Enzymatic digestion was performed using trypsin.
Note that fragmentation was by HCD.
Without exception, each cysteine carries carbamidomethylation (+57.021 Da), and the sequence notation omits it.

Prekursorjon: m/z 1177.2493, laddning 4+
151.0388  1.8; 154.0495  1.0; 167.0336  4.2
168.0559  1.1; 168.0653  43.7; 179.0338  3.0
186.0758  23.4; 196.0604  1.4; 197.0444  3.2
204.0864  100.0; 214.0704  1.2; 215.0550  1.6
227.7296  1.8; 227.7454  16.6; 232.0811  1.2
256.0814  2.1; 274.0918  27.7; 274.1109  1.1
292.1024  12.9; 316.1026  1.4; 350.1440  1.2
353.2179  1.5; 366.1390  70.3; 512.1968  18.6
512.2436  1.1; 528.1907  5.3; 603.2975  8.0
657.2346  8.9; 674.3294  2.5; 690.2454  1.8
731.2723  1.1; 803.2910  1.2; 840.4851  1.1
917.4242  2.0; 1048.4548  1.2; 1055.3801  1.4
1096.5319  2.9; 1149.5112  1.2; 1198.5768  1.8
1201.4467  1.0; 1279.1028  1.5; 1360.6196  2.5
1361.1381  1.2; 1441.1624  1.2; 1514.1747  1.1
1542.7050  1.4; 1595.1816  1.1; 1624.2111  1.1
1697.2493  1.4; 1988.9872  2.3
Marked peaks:
603.30,y_5
674.33,y_6
917.42,y_8
1048.45,y_9
1149.51,y_10
840.49,b_8
353.22,b_4-18
168.07,HexNAc-2H2O oxonium
186.08,HexNAc-H2O oxonium
204.09,HexNAc oxonium
274.09,NeuAc-H2O oxonium
292.10,NeuAc oxonium
366.14,HexHexNAc oxonium
512.20,HexHexNAcFuc oxonium
528.19,Hex2HexNAc oxonium
657.23,HexHexNAcNeuAc oxonium
1096.53,Y1^2
1279.10,Y3^2
1441.16,Y5^2
1988.99,Y0
Candidate peptides:
1. AVISLLN(+2715.96)ETMNEAPEETK with an M+1 precursor (0.90)
PTMs: an N-glycan of composition HexNAc5Hex6Fuc1NeuAc2 on N7; Elemental formula: C188H310N28O107S; Monoisotopic mass: 4703.9398 Da; Share of listed intensity explained: 84%; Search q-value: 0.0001; Observed mass: 4704.968 Da (M+1 peak); Order taken from the database: A1-E8, N11-E12, P14-K18